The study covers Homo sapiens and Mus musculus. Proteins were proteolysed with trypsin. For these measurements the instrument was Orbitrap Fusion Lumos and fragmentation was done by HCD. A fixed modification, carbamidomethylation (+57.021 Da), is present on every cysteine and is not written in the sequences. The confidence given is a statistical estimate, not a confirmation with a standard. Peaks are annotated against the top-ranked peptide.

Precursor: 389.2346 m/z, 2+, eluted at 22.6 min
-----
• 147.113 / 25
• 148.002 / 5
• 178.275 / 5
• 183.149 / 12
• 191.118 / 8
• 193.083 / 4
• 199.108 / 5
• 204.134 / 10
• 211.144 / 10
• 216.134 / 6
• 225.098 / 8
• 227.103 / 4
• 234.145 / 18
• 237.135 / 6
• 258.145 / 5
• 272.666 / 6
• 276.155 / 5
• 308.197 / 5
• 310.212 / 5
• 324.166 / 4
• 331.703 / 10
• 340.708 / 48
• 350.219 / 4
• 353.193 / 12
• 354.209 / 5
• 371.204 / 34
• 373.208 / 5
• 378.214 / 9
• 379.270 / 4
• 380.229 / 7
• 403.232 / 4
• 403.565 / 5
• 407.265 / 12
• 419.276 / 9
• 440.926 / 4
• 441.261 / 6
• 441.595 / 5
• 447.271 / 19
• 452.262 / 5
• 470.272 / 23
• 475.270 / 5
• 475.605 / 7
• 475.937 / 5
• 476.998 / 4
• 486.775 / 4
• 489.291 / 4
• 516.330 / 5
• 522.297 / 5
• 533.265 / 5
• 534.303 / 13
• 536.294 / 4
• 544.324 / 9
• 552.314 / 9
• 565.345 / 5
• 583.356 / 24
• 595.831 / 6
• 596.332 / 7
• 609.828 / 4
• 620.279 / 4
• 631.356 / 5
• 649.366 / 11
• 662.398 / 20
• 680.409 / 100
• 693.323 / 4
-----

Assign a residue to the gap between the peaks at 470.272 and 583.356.
The interval measures 113.084 and matches leucine or isoleucine (L/I), residue mass 113.084.

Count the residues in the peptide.
7 residues long.

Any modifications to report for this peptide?
No, there is none to report.

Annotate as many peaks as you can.
147.113 y1
234.145 y2
371.204 y3
470.272 y4
583.356 y5
680.409 y6
340.708 y6^2+
308.197 b3
407.265 b4
544.324 b5
272.666 b5^2+
631.356 b6
216.134 y2-H2O
353.193 y3-H2O
452.262 y4-H2O
565.345 y5-H2O
662.398 y6-H2O
331.703 y6-H2O^2+
379.270 a4
516.330 a5
380.229 parent-H2O^2+
183.149 internal-PL-CO
211.144 internal-PL
225.098 internal-HS
237.135 internal-VH
310.212 internal-PLV
324.166 internal-VHS
350.219 internal-LVH
447.271 internal-PLVH
534.303 internal-PLVHS

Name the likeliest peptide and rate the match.
PPLVHSK (prob. 0.99)